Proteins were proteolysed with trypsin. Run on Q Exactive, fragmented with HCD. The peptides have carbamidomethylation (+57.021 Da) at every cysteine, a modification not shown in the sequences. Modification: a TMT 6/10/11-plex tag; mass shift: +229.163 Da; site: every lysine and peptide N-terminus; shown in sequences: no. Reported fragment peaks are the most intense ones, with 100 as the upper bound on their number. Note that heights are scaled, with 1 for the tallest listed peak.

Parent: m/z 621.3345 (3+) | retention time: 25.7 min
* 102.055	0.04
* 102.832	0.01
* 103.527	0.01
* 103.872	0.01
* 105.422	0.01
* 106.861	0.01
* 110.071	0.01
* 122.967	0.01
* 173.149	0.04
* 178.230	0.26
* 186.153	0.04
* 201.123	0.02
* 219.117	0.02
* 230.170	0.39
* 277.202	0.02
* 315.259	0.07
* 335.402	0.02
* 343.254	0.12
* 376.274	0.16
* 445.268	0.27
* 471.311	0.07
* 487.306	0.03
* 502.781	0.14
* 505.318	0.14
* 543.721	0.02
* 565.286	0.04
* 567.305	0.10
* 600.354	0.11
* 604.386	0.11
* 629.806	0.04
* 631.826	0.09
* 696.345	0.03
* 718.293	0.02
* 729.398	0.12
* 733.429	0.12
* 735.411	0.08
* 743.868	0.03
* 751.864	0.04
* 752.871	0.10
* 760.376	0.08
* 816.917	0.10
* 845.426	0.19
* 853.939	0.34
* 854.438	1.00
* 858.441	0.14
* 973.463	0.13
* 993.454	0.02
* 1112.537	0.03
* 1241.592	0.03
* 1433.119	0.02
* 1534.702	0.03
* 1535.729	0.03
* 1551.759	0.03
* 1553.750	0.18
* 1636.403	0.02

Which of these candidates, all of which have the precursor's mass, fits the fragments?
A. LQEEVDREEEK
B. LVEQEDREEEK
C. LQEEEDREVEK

C

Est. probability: 0.99
Explained peaks:
Imm-E 102.06
intact tag 230.17
a_1 315.26
b_1 343.25
y_1 376.27
y_5++ 445.27
b_2 471.31
y_2-H2O 487.31
y_6++ 502.78
y_2 505.32
b_7++ 565.29
y_7++ 567.31
b_3 600.35
y_3 604.39
b_8++ 629.81
y_8++ 631.83
y_9++ 696.35
b_4 729.40
y_4 733.43
b_10++ 743.87
y_10-NH3++ 751.86
y_10++ 760.38
b_5 858.44
b_6 973.46
b_7-NH3 1112.54
b_8-NH3 1241.59